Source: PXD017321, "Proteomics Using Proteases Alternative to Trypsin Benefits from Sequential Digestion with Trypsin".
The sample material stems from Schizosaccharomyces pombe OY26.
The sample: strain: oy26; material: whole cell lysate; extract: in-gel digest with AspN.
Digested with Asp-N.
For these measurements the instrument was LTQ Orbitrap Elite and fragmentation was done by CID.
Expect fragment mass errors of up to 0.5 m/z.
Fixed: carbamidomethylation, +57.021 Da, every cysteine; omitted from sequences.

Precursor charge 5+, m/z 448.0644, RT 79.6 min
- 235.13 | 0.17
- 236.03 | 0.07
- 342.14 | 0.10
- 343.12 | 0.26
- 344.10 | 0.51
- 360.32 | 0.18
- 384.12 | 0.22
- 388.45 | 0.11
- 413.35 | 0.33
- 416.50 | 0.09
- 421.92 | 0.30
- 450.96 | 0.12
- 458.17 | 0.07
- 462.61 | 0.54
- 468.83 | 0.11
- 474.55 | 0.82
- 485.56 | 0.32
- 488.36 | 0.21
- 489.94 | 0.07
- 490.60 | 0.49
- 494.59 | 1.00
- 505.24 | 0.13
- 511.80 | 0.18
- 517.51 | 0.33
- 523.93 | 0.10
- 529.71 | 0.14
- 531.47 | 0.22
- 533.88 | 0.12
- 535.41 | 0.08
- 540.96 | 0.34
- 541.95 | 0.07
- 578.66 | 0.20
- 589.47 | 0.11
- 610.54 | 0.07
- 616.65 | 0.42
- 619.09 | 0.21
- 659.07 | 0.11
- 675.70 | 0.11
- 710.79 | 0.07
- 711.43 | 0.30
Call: DFKLIAKALGRLGTTYQKRG - 0.99
PTMs: none
Monoisotopic mass: 2235.2852 Da
Precursor mass error: +0.2 ppm
Intensity explained: 34%
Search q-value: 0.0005
Protein's organism: Schizosaccharomyces pombe
Observed mass: 2235.286 Da
Order not shown by the fragments: D1-F2, K3-L4, A6-K7, G10-Y16, K18-G20
Peak annotations: 235.13 = a2 | 343.12 = y3-NH3 | 360.32 = y3 | 413.35 = y11+++ | 474.55 = y13+++ | 488.36 = y4 | 529.71 = b10++ or b15+++ | 540.96 = y15+++ | 578.66 = y16+++ | 619.09 = y11++ | 659.07 = y18+++ | 675.70 = y12++ | 710.79 = y13++